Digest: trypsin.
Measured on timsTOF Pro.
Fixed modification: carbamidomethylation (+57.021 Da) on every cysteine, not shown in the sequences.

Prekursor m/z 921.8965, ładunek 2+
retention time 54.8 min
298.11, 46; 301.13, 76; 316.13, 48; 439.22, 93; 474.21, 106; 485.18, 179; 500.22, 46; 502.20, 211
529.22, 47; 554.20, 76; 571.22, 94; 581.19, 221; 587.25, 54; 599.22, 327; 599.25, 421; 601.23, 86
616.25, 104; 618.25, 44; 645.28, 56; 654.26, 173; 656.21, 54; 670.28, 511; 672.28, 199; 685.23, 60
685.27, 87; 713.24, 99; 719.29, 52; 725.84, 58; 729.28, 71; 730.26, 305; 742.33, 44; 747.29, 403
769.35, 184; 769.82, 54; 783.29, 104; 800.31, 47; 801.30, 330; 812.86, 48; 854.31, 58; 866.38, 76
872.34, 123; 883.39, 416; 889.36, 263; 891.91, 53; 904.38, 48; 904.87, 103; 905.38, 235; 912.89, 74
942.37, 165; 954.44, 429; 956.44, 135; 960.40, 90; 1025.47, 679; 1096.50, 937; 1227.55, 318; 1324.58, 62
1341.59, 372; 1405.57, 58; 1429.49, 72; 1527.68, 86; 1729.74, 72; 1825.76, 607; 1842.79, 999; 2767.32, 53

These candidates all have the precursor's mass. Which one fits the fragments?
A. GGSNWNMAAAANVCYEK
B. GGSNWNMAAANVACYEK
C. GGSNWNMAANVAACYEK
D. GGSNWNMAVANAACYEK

Chosen: B (GGSNWNMAAANVACYEK). b and y ions matched: 15 for A, 17 for B, 14 for C and 12 for D.

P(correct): 0.99
Fragment assignments:
ion	m/z
prec	1842.79
y10	1096.50
y9	1025.47
y5	670.28
y8	954.44
y4	599.25
y7	883.39
b7	747.29
y12	1341.59
b8-NH3	801.30
b6-NH3	599.22
y11	1227.55
b7-NH3	730.26
b9	889.36
b5	502.20
y6	769.35
b5-NH3	485.18
b9-NH3	872.34
a5	474.21
b6	616.25
y3	439.22
b10	960.40
y13	1527.68
NW internal	301.13
y7-NH3	866.38
prec-H2O²⁺	912.89
b7-H2O	729.28
y12-NH3	1324.58
a7	719.29
b4	316.13
b8-H2O	800.31
b4-H2O	298.11